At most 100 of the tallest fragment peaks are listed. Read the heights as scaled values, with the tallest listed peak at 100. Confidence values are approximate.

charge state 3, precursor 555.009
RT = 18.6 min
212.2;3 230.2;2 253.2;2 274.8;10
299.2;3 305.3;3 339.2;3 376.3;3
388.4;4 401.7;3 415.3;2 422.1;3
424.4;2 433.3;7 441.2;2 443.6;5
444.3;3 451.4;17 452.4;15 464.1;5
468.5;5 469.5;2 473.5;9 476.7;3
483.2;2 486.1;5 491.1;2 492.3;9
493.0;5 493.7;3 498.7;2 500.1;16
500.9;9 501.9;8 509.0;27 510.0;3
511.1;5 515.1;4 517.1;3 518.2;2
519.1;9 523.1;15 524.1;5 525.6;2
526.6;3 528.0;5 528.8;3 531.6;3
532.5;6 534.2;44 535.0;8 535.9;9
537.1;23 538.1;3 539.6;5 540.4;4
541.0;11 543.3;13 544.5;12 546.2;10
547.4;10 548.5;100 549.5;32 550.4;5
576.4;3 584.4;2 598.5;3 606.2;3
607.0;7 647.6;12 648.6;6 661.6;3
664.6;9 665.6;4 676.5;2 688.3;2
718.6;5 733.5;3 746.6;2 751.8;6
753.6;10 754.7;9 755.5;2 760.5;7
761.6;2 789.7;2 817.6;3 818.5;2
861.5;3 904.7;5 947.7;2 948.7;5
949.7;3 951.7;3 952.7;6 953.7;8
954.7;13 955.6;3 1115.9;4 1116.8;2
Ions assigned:
m/z 274.8: y(2)²⁺
m/z 451.4: y(1)
m/z 473.5: b(6)²⁺
m/z 500.1: y(7)-H2O²⁺
m/z 509.0: y(7)²⁺
m/z 532.5: b(2)
m/z 548.5: y(2)
m/z 549.5: y(2) iso1
m/z 647.6: b(3)
m/z 648.6: b(3) iso1
m/z 661.6: y(3)
m/z 718.6: y(4)
Best match: VK(+304.21)DPNSGLPK(+304.21) - highly likely, 95%
Mods: a TMTpro tag on K2 and a TMTpro tag on K10; Theoretical neutral mass: 1661.9962 Da; Bonds covered: 6 of 9; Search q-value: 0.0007

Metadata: The sample was prepared from Homo sapiens. The proteins had been digested by trypsin. The spectra were recorded with CID fragmentation. Low-resolution MS/MS; allow 0.5 m/z on fragment masses.